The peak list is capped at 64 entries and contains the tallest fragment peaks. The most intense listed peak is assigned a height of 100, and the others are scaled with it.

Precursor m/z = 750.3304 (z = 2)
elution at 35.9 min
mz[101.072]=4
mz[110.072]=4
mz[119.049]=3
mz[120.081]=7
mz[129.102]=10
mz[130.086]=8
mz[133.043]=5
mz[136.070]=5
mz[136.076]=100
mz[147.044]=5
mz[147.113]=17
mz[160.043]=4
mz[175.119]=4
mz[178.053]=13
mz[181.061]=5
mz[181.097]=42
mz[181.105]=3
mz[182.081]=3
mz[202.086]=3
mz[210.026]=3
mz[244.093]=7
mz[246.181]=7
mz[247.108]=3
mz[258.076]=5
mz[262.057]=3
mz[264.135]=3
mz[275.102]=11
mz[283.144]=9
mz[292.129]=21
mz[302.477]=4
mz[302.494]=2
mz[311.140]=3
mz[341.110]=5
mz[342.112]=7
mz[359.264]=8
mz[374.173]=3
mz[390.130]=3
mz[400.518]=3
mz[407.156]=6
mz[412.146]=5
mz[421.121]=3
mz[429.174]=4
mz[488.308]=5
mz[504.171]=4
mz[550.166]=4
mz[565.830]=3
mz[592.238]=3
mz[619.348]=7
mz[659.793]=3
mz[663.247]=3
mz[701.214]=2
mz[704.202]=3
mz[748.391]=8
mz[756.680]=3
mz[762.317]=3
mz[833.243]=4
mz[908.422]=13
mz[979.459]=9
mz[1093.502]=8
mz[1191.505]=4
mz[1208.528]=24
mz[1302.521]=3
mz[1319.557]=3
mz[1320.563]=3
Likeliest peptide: YQDNAC(cam)EMELVK
Confidence: 0.99
PTMs: carbamidomethylation on C6; Monoisotopic mass: 1498.6432 Da; Precursor mass error: +2.0 ppm; Explained intensity: 64%; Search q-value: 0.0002; Protein: Isoform 3 of Dystonin (DST, Q03001-3); Precursor neutral mass: 1498.646 Da; Stretches of unproven order: Y1-Q2
Fragment annotation: 101.072 is Imm-Q, 129.102 is y1-H2O, 130.086 is y1-NH3, 133.043 is Imm-C(cam), 136.076 is Imm-Y, 147.113 is y1, 244.093 is internal QD, 246.181 is y2, 264.135 is a2, 275.102 is b2-NH3, 292.129 is b2, 359.264 is y3, 374.173 is internal MEL, 390.130 is b3-NH3, 407.156 is b3, 421.121 is internal C(cam)EM, 429.174 is internal QDNA, 488.308 is y4, 504.171 is b4-NH3, 550.166 is internal C(cam)EME, 592.238 is b5, 619.348 is y5, 659.793 is y11-H2O++, 748.391 is y6, 908.422 is y7, 979.459 is y8, 1093.502 is y9, 1191.505 is y10-NH3, 1208.528 is y10, 1319.557 is y11-NH3, 1320.563 is y11-NH3 isotope

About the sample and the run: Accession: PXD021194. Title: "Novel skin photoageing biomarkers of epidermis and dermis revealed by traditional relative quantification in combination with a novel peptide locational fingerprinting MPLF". Source species: Homo sapiens. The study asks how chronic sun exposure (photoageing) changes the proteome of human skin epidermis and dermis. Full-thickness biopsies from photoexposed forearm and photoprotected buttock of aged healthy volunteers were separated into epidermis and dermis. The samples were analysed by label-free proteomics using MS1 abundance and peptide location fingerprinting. Sample conditions: material: skin epidermis. Enzyme used for proteolysis: trypsin. Measured on Q Exactive (HCD).